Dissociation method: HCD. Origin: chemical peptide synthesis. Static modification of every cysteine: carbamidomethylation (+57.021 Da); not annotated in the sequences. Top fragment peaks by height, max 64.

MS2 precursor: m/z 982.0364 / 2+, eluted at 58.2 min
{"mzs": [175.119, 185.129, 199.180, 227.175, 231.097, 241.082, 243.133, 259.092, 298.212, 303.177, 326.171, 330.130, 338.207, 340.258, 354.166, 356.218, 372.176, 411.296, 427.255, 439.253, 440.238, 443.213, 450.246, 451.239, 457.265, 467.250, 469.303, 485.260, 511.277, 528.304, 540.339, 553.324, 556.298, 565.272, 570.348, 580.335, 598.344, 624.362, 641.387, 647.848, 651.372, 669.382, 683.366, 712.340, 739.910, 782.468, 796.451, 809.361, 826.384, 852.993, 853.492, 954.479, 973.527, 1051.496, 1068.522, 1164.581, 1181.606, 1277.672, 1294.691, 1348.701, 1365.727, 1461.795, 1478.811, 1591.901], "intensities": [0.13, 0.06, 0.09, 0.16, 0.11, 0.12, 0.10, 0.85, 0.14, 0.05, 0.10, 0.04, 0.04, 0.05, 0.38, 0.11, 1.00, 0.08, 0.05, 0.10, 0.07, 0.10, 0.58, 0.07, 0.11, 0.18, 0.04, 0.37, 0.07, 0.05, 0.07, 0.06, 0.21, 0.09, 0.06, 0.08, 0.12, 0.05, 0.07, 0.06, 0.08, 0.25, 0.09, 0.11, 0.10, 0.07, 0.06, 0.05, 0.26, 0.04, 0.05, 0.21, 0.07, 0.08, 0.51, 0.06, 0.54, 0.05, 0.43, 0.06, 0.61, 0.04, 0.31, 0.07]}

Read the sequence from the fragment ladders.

Precursor m/z 982.0364 at 2+ works out to 1962.058 Da neutral mass.

We read the y series from the C-terminus, starting from water plus a proton (19.018):
y1 175.119: +156.101 = R
y2 303.177: +128.058 = Q
y3 450.246: +147.069 = F
y4 565.272: +115.026 = D
y5 712.340: +147.068 = F
y6 826.384: +114.044 = N
y7 954.479: +128.095 = K
y8 1068.522: +114.043 = N
y9 1181.606: +113.084 = L/I
y10 1294.691: +113.085 = L/I
y11 1365.727: +71.036 = A
y12 1478.811: +113.084 = L/I
y13 1591.901: +113.090 = L/I
Delta mass, final y ion to intact peptide (MH+): 371.16 = a gap, left open

b ions read from the N-terminal end; the starting point is a proton (1.007):
b2 259.092: +258.085 = tentatively E + E
b3 372.176: +113.084 = L/I
b4 485.260: +113.084 = L/I
b5 598.344: +113.084 = L/I
b6 669.382: +71.038 = A
b7 782.468: +113.086 = L/I

So far the sequence reads <gap 258.085>LLLALLNKNFDFQR, with masses in place of the unread parts. Any L could be I.

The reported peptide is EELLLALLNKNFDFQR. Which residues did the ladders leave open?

- EE: calculated 258.085, observed 258.085
Calculated mass 1962.057 Da; observed 1962.058 Da.

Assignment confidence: firm
What each peak is: 372.176 b3, 259.092 b2, 1365.727 y11, 450.246 y3, 1181.606 y9, 1068.522 y8, 1294.691 y10, 354.166 b3-18, 485.260 b4, 1478.811 y12, 826.384 y6, 669.382 b6, 954.479 y7, 467.250 b4-18, 227.175 int(LL), 298.212 int(LLA), 175.119 y1, 241.082 b2-18, 598.344 b5, 231.097 a2, 712.340 y5, 457.265 a4, 356.218 int(ELL), 243.133 int(EL), 739.910 y12(2+), 683.366 y11(2+), 565.272 y4, 199.180 int(LL-28), 1051.496 y8-17, 411.296 int(LLLA), 580.335 b5-18, 651.372 b6-18, 782.468 b7, 641.387 a6, 973.527 parent-17(2+), 1591.901 y13, 1348.701 y11-17, 570.348 a5, 185.129 int(LA), 796.451 y13(2+), 647.848 y10(2+), 1164.581 y9-17, 340.258 int(LLL), 1277.672 y10-17, 303.177 y2, 853.492 y14(2+) 13C, 809.361 y6-17, 469.303 int(ELLL), 852.993 y14(2+), 1461.795 y12-17, 338.207 int(ELL-18)